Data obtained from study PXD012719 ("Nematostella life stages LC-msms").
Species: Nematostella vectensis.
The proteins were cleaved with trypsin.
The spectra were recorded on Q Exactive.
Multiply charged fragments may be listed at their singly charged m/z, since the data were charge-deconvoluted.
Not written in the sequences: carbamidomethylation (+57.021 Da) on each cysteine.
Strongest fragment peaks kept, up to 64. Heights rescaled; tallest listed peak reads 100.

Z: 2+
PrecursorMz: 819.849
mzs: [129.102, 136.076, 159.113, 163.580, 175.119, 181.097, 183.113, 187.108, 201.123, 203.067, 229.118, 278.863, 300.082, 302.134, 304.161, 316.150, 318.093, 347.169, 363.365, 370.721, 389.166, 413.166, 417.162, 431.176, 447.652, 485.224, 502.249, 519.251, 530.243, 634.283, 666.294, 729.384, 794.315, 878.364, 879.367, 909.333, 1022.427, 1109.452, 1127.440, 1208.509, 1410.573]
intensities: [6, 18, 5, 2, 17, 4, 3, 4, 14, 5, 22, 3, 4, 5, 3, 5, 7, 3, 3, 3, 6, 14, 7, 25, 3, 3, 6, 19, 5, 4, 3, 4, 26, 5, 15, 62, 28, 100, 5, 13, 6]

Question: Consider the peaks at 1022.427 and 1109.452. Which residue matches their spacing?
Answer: For a gap of 87.025, the match is serine (S), with residue mass 87.032.

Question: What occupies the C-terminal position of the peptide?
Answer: Arginine, i.e. R.

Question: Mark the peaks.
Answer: 175.119 is y1, 304.161 is y2, 519.251 is y4, 634.283 is y5, 794.315 is y6, 909.333 is y7, 1022.427 is y8, 1109.452 is y9, 1208.509 is y10, 1410.573 is y12, 229.118 is b2, 316.150 is b3, 431.176 is b4, 530.243 is b5, 413.166 is b4-H2O, 201.123 is a2, 502.249 is a5, 159.113 is int(VS-CO), 187.108 is int(VS), 203.067 is int(DS), 300.082 is int(DSD-H2O), 302.134 is int(SDV), 318.093 is int(DSD), 389.166 is int(SDVS), 417.162 is int(DSDV)

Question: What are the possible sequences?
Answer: LDSDVSLDCDTNER (prob. 99%)